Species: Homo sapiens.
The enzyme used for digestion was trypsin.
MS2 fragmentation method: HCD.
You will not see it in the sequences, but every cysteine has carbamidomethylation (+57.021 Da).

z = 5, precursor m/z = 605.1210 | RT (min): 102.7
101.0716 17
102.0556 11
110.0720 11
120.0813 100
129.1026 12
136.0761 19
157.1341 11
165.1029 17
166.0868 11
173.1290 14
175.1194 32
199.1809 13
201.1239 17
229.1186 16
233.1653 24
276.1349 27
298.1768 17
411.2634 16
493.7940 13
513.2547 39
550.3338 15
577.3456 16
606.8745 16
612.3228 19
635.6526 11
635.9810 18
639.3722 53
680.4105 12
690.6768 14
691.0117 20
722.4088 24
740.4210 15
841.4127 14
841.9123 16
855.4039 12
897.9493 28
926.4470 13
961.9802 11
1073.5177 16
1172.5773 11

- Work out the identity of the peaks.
  101.0716: Q immonium
102.0556: E immonium
110.0720: H immonium
120.0813: F immonium
173.1290: int(SL-CO)
175.1194: y(1)
201.1239: int(SL)
229.1186: int(LD)
276.1349: int(FQ)
298.1768: b(3)
411.2634: b(4)
513.2547: y(4)
612.3228: y(5)
639.3722: b(6)
690.6768: y(17)^3
691.0117: y(17)^3 isotope
722.4088: b(7)-H2O
740.4210: b(7)
841.4127: y(14)^2
841.9123: y(14)^2 isotope
855.4039: y(7)
897.9493: y(15)^2
926.4470: y(8)
961.9802: y(16)^2
1073.5177: y(9)
1172.5773: y(10)

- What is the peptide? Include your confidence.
  PSLILDTVLFQIDEHKVFANEVNSHR
Match probability: 99%

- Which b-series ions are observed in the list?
  b3, b4, b6 and b7.

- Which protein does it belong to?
  Dystonin (DST, Q03001), residues 6624 to 6649.

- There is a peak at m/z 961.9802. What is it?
  For m/z 961.9802, the assignment is y(16)^2: the last 16 residues (QIDEHKVFANEVNSHR), charge 2+.